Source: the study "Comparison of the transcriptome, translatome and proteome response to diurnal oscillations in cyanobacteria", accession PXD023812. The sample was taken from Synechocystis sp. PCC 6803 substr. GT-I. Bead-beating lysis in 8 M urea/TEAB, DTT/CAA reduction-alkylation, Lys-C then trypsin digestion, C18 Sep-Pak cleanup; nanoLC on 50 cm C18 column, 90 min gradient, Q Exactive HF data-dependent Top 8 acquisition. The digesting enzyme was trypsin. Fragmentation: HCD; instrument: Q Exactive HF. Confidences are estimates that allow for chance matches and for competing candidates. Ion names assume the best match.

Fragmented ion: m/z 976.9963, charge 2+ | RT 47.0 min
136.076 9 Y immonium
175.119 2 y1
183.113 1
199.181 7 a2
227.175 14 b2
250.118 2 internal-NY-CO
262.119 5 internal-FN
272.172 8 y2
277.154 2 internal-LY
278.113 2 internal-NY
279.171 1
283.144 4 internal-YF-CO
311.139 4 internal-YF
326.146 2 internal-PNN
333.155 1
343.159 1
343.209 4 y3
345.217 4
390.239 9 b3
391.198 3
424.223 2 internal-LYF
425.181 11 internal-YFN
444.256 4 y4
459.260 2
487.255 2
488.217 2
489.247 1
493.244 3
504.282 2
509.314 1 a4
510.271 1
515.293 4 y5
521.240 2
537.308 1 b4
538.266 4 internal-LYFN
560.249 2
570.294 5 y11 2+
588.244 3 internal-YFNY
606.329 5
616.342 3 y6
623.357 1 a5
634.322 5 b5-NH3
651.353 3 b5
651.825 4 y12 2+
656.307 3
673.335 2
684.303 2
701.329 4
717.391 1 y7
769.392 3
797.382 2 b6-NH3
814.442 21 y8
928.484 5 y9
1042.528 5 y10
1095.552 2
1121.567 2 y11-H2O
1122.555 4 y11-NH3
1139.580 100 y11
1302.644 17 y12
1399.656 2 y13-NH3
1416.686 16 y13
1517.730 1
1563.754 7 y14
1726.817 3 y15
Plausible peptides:
1. ILYFNYPNNPTTATAPR (confidence 99%)
PTMs: none; Theoretical neutral mass: 1951.9792 Da; Matched intensity: 86%; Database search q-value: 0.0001; Source protein: Aspartate aminotransferase (aspC, Q55679); Protein positions: 173-189; Protein's organism: Synechocystis sp.